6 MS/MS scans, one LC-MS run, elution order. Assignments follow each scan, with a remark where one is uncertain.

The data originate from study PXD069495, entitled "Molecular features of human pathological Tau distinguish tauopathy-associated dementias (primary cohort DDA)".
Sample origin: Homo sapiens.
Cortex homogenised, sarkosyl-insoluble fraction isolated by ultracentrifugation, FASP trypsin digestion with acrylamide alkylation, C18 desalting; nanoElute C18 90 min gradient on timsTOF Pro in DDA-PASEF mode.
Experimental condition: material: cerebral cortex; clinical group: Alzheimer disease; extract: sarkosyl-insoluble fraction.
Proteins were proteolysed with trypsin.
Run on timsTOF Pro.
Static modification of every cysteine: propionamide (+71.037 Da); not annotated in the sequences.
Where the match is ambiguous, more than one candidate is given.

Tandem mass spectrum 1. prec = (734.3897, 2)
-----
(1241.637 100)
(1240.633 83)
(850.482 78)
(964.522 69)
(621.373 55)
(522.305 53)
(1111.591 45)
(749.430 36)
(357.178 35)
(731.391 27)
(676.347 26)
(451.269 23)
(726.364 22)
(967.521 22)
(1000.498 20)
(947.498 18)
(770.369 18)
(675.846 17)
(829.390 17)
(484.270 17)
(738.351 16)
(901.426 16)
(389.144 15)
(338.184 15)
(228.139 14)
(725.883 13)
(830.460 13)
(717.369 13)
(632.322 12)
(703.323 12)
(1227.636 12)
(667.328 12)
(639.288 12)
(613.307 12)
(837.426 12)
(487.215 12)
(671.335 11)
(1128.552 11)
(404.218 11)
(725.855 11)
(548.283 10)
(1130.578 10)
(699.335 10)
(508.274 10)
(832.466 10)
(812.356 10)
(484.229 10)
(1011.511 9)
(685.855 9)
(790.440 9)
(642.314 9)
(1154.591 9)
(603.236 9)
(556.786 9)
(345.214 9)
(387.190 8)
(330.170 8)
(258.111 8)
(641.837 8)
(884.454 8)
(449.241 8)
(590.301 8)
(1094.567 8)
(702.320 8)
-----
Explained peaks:
338.184 y_2 +YR
451.269 y_3 +L
522.305 y_4 +A
621.373 y_5 +V
749.430 y_6 +Q
850.482 y_7 +T
964.522 y_8 +N
1111.591 y_9 +F
1240.633 y_10 +E
357.178 b_3 +VQE
1130.578 b_10
832.466 y_7-H2O
947.498 y_8-NH3
1094.567 y_9-NH3
675.846 y_11-H2O^2+
487.215 b_4-NH3
829.390 b_7-H2O
258.111 int. QE
676.347 y_11-H2O^2+ isotope
1241.637 y_10 isotope
Candidate peptides:
1. VQEFNTQVALYR [very high]
Mods: none
Chemical formula: C66H102N18O20
Monoisotopic mass: 1466.7518 Da
Error: +8.9 ppm
Source protein: Regulator of G-protein signaling 7-binding protein (RGS7BP, Q6MZT1)
Protein's organism: Homo sapiens
Termini: one end was not made by the enzyme

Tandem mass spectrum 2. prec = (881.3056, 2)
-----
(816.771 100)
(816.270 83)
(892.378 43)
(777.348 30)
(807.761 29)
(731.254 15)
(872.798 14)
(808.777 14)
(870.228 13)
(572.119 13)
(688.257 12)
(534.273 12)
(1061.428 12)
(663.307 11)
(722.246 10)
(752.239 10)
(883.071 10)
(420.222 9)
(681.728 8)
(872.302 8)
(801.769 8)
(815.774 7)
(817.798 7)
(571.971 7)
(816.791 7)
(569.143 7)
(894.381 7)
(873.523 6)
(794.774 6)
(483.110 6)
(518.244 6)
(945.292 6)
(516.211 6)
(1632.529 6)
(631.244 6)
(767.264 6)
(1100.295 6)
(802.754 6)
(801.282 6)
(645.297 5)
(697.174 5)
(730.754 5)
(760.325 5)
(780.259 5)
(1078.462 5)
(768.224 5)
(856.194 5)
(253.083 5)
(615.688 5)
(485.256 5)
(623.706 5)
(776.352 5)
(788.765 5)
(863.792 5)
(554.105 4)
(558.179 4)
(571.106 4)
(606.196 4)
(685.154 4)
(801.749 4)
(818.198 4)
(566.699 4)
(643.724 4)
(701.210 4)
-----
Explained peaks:
420.222 y_4
534.273 y_5 +N
663.307 y_6 +E
777.348 y_7 +N
892.378 y_8 +D
1078.462 y_9 +W
623.706 y_10^2+ +D[Cation:Fe]
730.754 y_12^2+ +VD
516.211 b_4
870.228 b_6 +D[Cation:Fe]W
645.297 y_6-H2O
760.325 y_7-NH3
1061.428 y_9-NH3
722.246 y_12-NH3^2+
872.302 prec-H2O^2+
872.798 prec-NH3^2+
Candidate peptides:
1. WDVDDWDNENSSAR plus an iron(III) ion in place of three protons (+52.911 Da), site not determined [high]
Source protein: Spectrin beta chain, non-erythrocytic 1 (SPTBN1, Q01082)
Protein's organism: Homo sapiens

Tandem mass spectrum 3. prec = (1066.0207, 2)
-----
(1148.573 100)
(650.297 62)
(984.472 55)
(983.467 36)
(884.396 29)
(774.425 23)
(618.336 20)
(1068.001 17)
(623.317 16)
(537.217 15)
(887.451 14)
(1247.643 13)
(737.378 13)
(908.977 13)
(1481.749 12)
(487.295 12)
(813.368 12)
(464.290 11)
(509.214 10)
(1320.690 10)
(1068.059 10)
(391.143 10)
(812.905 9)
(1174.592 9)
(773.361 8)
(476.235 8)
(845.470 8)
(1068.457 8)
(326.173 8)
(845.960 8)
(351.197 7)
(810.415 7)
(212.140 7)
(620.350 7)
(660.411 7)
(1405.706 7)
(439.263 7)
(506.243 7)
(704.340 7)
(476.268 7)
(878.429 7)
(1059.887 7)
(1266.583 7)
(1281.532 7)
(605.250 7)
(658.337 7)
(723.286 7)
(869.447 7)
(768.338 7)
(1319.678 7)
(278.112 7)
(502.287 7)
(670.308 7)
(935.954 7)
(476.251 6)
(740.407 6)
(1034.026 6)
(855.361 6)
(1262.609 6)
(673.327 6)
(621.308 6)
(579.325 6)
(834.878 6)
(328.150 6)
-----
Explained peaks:
579.325 y_5
737.378 y_7 +GT
1148.573 y_10 +PWQ
1247.643 y_11 +V
1481.749 y_13 +YA
537.217 b_4
650.297 b_5 +I
813.368 b_6 +Y
884.396 b_7 +A
983.467 b_8 +V
1266.583 b_10 +PW
391.143 b_3-H2O
476.251 int. SFQI
Candidate peptides:
1. CSFQIYAVPWQGTMTLSK [high]
Mods: only the fixed ones
Chemical formula: C97H147N23O27S2
Monoisotopic mass: 2130.0278 Da
Error: -0.5 ppm
Source protein: Cystatin-C (CST3, P01034)
Protein's organism: Homo sapiens
Termini: one end was not made by the enzyme

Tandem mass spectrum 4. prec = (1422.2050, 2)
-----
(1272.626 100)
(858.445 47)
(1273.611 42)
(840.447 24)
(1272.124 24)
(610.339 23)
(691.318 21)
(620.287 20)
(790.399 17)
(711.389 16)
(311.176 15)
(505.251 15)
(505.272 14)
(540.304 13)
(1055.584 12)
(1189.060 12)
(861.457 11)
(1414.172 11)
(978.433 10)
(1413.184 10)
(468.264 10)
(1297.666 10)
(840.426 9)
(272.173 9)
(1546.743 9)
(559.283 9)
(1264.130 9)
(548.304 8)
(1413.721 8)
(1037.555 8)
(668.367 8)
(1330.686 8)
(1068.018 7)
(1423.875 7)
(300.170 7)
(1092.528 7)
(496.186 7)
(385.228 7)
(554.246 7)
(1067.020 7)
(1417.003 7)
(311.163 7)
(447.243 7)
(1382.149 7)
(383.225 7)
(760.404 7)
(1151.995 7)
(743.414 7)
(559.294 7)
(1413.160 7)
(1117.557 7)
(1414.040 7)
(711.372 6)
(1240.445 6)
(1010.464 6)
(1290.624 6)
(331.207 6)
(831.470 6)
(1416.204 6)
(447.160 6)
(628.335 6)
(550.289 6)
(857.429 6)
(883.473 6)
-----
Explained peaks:
331.207 y_3 +GVR
505.251 y_4 +C
620.287 y_5 +D
691.318 y_6 +A
790.399 y_7 +V
978.433 y_9 +GM
1290.624 y_13
1272.124 y_26^2+
300.170 b_2 +WL
468.264 b_4 +PA
610.339 b_6 +AA
711.389 b_7 +T
858.445 b_8 +F
1297.666 b_12
1272.626 y_13-H2O
1273.611 y_13-NH3
840.447 b_8-H2O
272.173 a_2
1413.184 prec-NH3^2+
Candidate peptides:
1. WLPAAATFPVQDPASGAALGMVADCGVR isolated at M+1 [low]

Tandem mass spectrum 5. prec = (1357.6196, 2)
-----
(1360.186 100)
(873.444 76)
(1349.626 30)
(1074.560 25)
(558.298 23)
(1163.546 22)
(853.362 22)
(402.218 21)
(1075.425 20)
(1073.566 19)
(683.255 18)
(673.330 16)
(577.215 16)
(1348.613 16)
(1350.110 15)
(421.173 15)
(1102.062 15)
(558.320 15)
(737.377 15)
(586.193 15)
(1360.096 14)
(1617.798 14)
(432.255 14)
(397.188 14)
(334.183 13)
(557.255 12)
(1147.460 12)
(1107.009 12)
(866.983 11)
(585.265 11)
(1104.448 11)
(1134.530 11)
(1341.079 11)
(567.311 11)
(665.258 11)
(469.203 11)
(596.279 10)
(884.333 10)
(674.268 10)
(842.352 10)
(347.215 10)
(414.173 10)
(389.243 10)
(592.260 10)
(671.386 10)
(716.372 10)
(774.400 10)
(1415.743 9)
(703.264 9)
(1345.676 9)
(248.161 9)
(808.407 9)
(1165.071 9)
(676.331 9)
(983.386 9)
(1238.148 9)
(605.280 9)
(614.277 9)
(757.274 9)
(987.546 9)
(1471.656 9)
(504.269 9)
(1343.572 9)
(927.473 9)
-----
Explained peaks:
402.218 y_3 +VFH
558.298 y_5 +GV
673.330 y_6 +D
873.444 y_8 +TV
1073.566 y_10 +SL
1617.798 y_15
1163.546 y_21^2+
683.255 b_5
853.362 b_7 +GI
1348.613 prec-H2O^2+
1074.560 y_10 isotope
Candidate peptides:
1. CDVMYGIEDTQDTVSLTVDGVVFH [high]
Mods: only the fixed ones
Chemical formula: C117H180N28O42S2
Monoisotopic mass: 2713.2251 Da
Error: -0.2 ppm
Source protein: Versican core protein (VCAN, P13611)
Protein's organism: Homo sapiens
Termini: one end was not made by the enzyme

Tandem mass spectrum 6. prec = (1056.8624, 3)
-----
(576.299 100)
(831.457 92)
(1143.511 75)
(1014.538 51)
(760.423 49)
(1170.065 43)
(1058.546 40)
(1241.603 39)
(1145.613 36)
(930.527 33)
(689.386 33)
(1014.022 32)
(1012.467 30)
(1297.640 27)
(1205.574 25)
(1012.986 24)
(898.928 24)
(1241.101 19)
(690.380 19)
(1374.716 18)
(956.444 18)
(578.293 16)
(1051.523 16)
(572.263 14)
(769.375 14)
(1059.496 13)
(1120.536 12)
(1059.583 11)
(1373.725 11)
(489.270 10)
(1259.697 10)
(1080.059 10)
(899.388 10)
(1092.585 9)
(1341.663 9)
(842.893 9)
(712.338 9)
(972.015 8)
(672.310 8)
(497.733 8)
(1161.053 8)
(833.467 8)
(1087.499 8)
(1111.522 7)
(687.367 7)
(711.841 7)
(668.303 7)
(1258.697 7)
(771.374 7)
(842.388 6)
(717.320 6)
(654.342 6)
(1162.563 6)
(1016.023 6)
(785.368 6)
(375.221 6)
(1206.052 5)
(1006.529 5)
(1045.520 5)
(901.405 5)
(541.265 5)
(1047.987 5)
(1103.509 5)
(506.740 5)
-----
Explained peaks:
375.221 y_3 +DLK
489.270 y_4 +N
576.299 y_5 +S
689.386 y_6 +I
760.423 y_7 +A
831.457 y_8 +A
930.527 y_9 +V
1145.613 y_11 +SQ
1258.697 y_12 +L
1373.725 y_13 +D
687.367 y_13^2+
668.303 b_6
899.388 b_9 +SGS
1012.467 b_10 +L
506.740 b_10^2+
1143.511 b_11 +M
572.263 b_11^2+
672.310 b_13^2+ +P[Oxidation]S
497.733 b_10-H2O^2+
1161.053 b_22-NH3^2+
1259.697 y_12 isotope
Candidate peptides:
1. RSYSSSSGSLMP[Oxidation]SLEN[Ammonia-loss]LDLSQVAAISNDLK [low]